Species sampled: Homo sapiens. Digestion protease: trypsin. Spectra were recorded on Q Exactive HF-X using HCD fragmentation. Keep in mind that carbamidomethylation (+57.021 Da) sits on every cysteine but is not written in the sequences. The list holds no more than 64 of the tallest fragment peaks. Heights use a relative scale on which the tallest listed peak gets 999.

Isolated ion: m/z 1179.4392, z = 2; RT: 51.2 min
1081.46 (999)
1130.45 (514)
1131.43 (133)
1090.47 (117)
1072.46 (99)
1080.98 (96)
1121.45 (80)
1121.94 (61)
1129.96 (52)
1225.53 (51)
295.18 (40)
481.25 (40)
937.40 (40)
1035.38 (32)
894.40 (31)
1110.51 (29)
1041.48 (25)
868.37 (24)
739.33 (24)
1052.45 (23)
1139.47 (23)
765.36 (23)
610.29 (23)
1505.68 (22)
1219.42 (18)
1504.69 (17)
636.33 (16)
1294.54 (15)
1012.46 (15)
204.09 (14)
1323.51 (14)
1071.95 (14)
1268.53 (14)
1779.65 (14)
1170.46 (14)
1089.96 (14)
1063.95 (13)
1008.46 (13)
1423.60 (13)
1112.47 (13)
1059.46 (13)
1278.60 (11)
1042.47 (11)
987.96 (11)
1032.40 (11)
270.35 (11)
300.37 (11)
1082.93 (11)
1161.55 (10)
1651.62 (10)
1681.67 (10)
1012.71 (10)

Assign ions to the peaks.
295.18 y3 +GGR[Label:13C(6)] | 481.25 y5 +GE | 610.29 y6 +E | 739.33 y7 +E | 868.37 y8 +E | 1035.38 y9 +S[Phospho] | 636.33 b5 | 765.36 b6 +E | 894.40 b7 +E | 1041.48 b8 +F | 1323.51 b10 +S[Phospho]D | 937.40 y9-H3PO4 | 1219.42 y11-H3PO4 | 1110.51 b9-H3PO4 | 1225.53 b10-H3PO4 | 1779.65 b14-H3PO4 | 1130.45 precursor-H3PO4(2+)

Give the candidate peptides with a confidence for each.
R[Label:13C(6)]IACEEEFS[Phospho]DS[Phospho]EEEGEGGR[Label:13C(6)]
Posterior probability: 99%